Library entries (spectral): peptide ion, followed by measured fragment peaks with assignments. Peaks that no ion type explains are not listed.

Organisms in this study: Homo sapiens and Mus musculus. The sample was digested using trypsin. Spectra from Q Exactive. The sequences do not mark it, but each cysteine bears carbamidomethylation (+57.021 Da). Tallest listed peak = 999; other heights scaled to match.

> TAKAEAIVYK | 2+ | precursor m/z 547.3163
84.045	27	imm(E-H2O)
84.081	319	imm(K-NH3)
86.097	67	imm(L/I)
101.108	23	imm(K)
129.102	999	y1-H2O
130.086	99	y1-NH3
136.076	219	imm(Y)
145.097	267	a2
147.113	249	y1
173.092	115	b2
200.139	89	int. AK
201.087	15	int. AE
272.123	34	int. AEA
284.197	22	int. AIV
292.164	51	y2-H2O
301.186	33	b3
310.175	266	y2
314.171	17	int. EAI
354.213	28	b4-H2O
372.224	58	b4
385.206	58	int. AEAI
400.219	16	int. AKAE
409.242	103	y3
452.761	89	y8-NH3^2+
461.274	306	y8^2+
496.791	90	y9^2+
501.267	30	b5
522.331	21	y4
538.306	32	prec-H2O^2+
572.303	48	b6
593.370	59	y5
685.383	93	b7
722.405	107	y6
775.431	26	y7-H2O
784.448	59	b8
793.443	309	y7
921.540	119	y8
Confidence: confident, 99%